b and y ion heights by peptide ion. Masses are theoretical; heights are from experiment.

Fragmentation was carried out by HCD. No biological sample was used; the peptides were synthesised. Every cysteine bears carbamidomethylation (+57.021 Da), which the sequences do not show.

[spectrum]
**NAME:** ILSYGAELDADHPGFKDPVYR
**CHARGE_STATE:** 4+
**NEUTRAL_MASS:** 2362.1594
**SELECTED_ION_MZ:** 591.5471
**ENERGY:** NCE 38
M/Z	Relative	Annotation
175.119	130	y1
227.175	199	b2
267.655	27	y4(2+)
314.207	46	b3
338.182	50	y2
437.251	36	y3
491.261	17	y8(2+)
506.244	13	y13(3+)
534.303	1000	y4
539.788	166	y9(2+)
608.317	114	y10(2+)
649.330	63	y5
665.831	17	y11(2+)
701.349	120	y12(2+)
758.863	135	y13(2+)
777.425	46	y6
815.405	125	y14(2+)
879.926	60	y15(2+)
915.439	48	b17(2+)
915.444	48	y16(2+)
924.494	27	y7
943.955	137	y17(2+)
981.515	79	y8
1078.568	372	y9
1215.627	22	y10
1516.718	15	y13

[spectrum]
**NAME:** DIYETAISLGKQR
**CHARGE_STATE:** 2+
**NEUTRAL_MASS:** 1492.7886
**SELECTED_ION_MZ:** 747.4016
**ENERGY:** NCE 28
M/Z	Relative	Annotation
175.119	402	y1
229.118	501	b2
303.178	169	y2
392.182	266	b3
487.293	145	y9(2+)
488.294	413	y4
521.224	152	b4
633.346	1000	y11(2+)
688.410	996	y6
689.888	198	y12(2+)
693.309	218	b6
801.494	638	y7
806.393	272	b7
872.531	458	y8
893.425	200	b8
973.579	727	y9
1102.621	373	y10

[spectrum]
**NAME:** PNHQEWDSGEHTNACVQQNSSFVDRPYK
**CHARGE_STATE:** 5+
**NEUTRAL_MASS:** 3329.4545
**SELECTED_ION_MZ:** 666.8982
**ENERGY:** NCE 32
M/Z	Relative	Annotation
147.113	711	y1
212.103	530	b2
239.114	466	b4(2+)
303.635	298	b5(2+)
310.176	380	y2
349.162	339	b3
389.216	172	y6(2+)
396.675	162	b6(2+)
407.229	307	y3
454.188	545	b7(2+)
462.751	268	y7(2+)
477.220	157	b4
506.267	355	y8(2+)
511.543	237	b13(3+)
535.222	335	b14(3+)
549.783	594	y9(2+)
563.330	721	y4
588.566	185	b15(3+)
606.263	607	b5
606.804	652	y10(2+)
670.833	677	y11(2+)
678.357	800	y5
734.863	441	y12(2+)
777.425	916	y6
784.397	294	y13(2+)
802.330	1000	b14(2+)
802.997	210	b21(3+)
864.412	593	y14(2+)
882.345	729	b15(2+)
924.494	447	y7
1011.526	557	y8
1098.558	255	y9
1212.601	192	y10